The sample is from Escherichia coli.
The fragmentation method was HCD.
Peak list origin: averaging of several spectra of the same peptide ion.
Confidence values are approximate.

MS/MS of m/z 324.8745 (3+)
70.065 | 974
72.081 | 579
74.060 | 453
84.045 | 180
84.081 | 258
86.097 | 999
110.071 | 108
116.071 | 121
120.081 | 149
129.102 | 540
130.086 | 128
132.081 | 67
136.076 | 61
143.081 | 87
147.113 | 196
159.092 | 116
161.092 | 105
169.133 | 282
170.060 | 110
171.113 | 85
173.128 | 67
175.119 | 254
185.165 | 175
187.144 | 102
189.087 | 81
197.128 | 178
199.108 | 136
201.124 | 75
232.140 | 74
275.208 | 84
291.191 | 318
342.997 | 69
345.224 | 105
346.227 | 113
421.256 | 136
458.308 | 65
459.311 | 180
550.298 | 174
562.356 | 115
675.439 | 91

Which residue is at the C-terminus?
Lysine, written K.

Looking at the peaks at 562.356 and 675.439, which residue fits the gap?
Peak-to-peak difference 113.083; matches leucine or isoleucine (L/I), residue mass 113.084.

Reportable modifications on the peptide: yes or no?
No, none to report.

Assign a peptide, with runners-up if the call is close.
TPVLTSVKK, almost certain, 99%

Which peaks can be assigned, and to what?
m/z 70.065: immonium P
m/z 72.081: immonium V
m/z 74.060: y1++
m/z 84.081: immonium K-NH3
m/z 86.097: immonium L/I
m/z 129.102: y1-H2O
m/z 130.086: y1-NH3
m/z 147.113: y1
m/z 161.092: TS-CO internal
m/z 169.133: PV-CO internal
m/z 171.113: a2
m/z 189.087: TS internal
m/z 197.128: PV internal
m/z 199.108: b2
m/z 275.208: y2
m/z 291.191: y8+++
m/z 562.356: y5
m/z 675.439: y6